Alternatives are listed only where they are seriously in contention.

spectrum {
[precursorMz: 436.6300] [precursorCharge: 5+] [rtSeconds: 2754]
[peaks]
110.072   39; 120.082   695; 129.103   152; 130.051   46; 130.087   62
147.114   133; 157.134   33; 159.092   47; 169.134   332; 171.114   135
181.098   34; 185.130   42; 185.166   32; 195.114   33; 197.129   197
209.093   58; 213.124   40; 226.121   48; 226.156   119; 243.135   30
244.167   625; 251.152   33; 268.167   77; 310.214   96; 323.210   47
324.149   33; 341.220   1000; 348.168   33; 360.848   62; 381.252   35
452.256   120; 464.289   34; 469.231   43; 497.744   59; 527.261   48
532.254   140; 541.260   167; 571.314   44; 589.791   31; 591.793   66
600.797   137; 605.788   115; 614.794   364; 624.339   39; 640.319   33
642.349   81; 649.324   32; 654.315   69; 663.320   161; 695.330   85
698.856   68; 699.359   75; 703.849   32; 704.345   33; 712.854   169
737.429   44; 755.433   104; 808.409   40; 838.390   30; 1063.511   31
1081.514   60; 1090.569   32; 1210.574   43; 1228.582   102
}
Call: DKQWHLEGSFPVLATEPPK
P(correct): 0.90
Modified residues: none | Molecular formula: C101H151N25O29 | Calculated mass: 2178.1110 Da | Precursor error: +1.2 ppm | Matched intensity: 87% | Backbone bonds with an ion: 13 of 18 | Protein match: Beta-crystallin B1 (CRYBB1, P53674) | Species: Homo sapiens | Neutral mass: 2178.114 Da
What each peak is:
- 110.072: imm H
- 120.082: imm F
- 129.103: y1-H2O
- 130.087: y1-NH3
- 147.114: y1
- 157.134: int. LA-CO
- 159.092: imm W
- 169.134: int. PV-CO
- 171.114: y3^2
- 185.130: int. LA
- 195.114: int. PP
- 197.129: int. PV
- 226.121: b2-H2O
- 226.156: y2-H2O
- 243.135: int. LE
- 244.167: y2
- 251.152: int. HL
- 310.214: int. PVL
- 323.210: y3-H2O
- 324.149: int. WH
- 341.220: y3
- 348.168: b5^2
- 381.252: int. PVLA
- 452.256: y4-H2O
- 469.231: b7^2
- 497.744: b8^2
- 532.254: b9-H2O^2
- 541.260: b9^2
- 571.314: y5
- 605.788: b10-H2O^2
- 614.794: b10^2
- 624.339: y6-H2O
- 642.349: y6
- 654.315: b11-H2O^2
- 663.320: b11^2
- 695.330: b5
- 703.849: b12-H2O^2
- 704.345: b12-NH3^2
- 712.854: b12^2
- 737.429: y7-H2O
- 755.433: y7
- 808.409: b6
- 1063.511: b9-H2O
- 1081.514: b9
- 1210.574: b10-H2O
- 1228.582: b10

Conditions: Organism(s): Homo sapiens. The digestion used trypsin. Dissociation method: HCD.